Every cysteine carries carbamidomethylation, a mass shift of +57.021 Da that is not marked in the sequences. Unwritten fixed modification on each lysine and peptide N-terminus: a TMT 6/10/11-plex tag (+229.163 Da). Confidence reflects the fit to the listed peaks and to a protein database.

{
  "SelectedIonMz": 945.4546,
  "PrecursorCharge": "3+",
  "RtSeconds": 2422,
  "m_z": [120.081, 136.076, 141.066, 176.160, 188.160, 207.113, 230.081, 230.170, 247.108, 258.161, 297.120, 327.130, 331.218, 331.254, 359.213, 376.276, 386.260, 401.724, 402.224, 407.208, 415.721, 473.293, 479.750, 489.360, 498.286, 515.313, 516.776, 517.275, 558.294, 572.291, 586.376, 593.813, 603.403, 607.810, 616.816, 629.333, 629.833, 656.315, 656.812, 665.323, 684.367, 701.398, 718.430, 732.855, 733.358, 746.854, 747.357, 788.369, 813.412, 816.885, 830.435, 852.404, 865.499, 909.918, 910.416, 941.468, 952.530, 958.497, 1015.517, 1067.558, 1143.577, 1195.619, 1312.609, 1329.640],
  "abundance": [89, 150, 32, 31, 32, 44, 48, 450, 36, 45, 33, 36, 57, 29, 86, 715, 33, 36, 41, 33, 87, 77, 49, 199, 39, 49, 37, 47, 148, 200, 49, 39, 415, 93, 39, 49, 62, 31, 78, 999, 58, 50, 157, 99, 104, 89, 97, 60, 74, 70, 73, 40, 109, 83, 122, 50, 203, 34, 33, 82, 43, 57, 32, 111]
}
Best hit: ERWEQGQADYM[+15.9949]GADSFDNIK
Conf.: 99%
Chemical formula: C117[13C]8H186N30[15N]2O41S
Calculated monoisotopic mass: 2833.3383 Da
Mass error: +1.3 ppm
Bond coverage: 18 of 19
Protein: Glycogenin-1 (Gyg1, Q9R062)
Species: Mus musculus
Observed mass: 2833.342 Da
Residues the ladder does not order: G12-A13
Fragment assignments: [(120.081, "Imm-F"), (136.076, "Imm-Y"), (230.170, "tag ion"), (258.161, "b_2^2"), (331.218, "a_1"), (359.213, "b_1"), (376.276, "y_1"), (407.208, "b_4-NH3^2"), (415.721, "b_4^2"), (479.750, "b_5^2"), (489.360, "y_2"), (498.286, "b_2-NH3"), (515.313, "b_2"), (572.291, "b_7^2"), (586.376, "y_3-NH3"), (603.403, "y_3"), (607.810, "b_8^2"), (656.315, "b_9-H2O^2"), (656.812, "b_9-NH3^2"), (665.323, "b_9^2"), (684.367, "b_3-NH3"), (701.398, "b_3"), (718.430, "y_4"), (746.854, "b_10^2"), (747.357, "b_10^2 13C"), (813.412, "b_4-NH3"), (830.435, "b_4"), (865.499, "y_5"), (910.416, "y_14^2"), (941.468, "b_5-NH3"), (952.530, "y_6"), (958.497, "b_5"), (1015.517, "b_6"), (1067.558, "y_7"), (1143.577, "b_7"), (1195.619, "y_9"), (1312.609, "b_9-NH3"), (1329.640, "b_9")]

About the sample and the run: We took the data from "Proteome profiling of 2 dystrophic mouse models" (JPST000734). This one is from Mus musculus. Sample conditions: strain: C57BL/6 background; material: tibialis anterior muscle; health: mixed: healthy and Duchenne muscular dystrophy models; time: 80 weeks of age; multiplexed genotypes: wild type, mdx, mdx52 (3 mice each); fraction: IEF fraction 23. Proteolysis: trypsin. The instrument was Q Exactive, and the fragmentation method was HCD.